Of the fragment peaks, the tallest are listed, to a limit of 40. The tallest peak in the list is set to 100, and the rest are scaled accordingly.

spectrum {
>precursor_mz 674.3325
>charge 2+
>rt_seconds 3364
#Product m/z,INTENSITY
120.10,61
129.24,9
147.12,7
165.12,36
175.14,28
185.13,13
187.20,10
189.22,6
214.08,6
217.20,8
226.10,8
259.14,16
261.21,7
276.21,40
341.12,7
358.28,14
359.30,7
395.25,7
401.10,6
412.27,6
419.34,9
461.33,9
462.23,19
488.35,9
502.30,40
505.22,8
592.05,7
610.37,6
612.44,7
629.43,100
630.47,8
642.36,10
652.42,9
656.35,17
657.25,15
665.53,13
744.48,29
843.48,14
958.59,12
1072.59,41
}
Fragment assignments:
175.14  y_1
419.34  y_3
629.43  y_5
744.48  y_6
843.48  y_7
958.59  y_8
1072.59  y_9
505.22  b_4
612.44  y_5-NH3
592.05  y_10-H2O^2
259.14  b_2-NH3
488.35  b_4-NH3
276.21  y_2 or b_2
665.53  p-H2O^2
630.47  y_5+i
ID: FQNDVDPIE(+14.02)TR (prob. 65%); or none of these (prob. 35%)
Neutral mass: 1346.650 Da

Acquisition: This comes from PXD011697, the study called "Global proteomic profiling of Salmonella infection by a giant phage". Biological source: Salmonella phage SPN3US. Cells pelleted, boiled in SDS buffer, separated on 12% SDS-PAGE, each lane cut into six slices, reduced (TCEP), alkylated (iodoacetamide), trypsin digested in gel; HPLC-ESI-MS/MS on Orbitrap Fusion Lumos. Sample details: material: cells; medium: M9CA medium with glucose. Digestion was done with trypsin. Instrument = Orbitrap Fusion Lumos. Low-resolution MS/MS; allow 0.5 m/z on fragment masses.